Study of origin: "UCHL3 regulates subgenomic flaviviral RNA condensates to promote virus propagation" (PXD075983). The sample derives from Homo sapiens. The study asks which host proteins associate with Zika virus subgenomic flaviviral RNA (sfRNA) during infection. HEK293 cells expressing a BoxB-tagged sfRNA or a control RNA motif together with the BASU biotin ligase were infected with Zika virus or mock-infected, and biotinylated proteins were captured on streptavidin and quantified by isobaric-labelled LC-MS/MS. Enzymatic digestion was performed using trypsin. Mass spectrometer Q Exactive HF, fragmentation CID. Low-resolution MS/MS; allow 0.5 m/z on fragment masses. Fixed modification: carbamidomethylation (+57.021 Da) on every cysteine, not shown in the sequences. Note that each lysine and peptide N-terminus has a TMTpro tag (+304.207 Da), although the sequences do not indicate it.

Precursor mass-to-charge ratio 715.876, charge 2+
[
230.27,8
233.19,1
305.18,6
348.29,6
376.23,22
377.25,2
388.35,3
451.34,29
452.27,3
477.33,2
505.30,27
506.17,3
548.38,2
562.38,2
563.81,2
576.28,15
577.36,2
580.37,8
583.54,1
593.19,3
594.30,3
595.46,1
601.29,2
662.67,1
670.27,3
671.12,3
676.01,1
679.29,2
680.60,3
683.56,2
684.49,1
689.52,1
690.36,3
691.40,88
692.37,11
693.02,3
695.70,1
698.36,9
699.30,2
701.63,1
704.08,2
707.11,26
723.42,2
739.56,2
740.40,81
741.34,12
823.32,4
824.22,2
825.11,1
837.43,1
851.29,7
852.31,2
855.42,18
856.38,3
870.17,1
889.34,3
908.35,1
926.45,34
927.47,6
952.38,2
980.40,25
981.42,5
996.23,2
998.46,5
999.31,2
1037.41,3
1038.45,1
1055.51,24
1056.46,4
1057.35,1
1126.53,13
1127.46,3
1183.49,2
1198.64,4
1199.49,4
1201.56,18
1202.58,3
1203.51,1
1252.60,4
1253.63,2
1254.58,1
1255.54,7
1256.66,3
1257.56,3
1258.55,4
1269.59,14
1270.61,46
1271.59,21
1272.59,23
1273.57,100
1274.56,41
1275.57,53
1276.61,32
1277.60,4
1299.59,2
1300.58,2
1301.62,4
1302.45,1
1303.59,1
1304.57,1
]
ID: AEADCEK
Estimated confidence: very strong, 99%
Modifications: only the fixed ones
Elemental formula: C47[13C]14H101N11[15N]4O21S
Calculated monoisotopic mass: 1429.7368 Da
Explained intensity: 47%
Bonds covered: 6 of 6
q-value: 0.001
Organism: Homo sapiens
Measured neutral mass: 1429.737 Da
Stretches of unproven order: none
Assignments:
348.29: a1
376.23: b1
377.25: b1 M+1
451.34: y1
452.27: y1 M+1
477.33: a2
505.30: b2
506.17: b2 M+1
576.28: b3
577.36: b3 M+1
580.37: y2
691.40: b4
692.37: b4 M+1
707.11: parent-H2O++
723.42: y3-NH3
740.40: y3
741.34: y3 M+1
851.29: b5
852.31: b5 M+1
855.42: y4
856.38: y4 M+1
926.45: y5
927.47: y5 M+1
980.40: b6
981.42: b6 M+1
1037.41: y6-H2O
1055.51: y6
1056.46: y6 M+1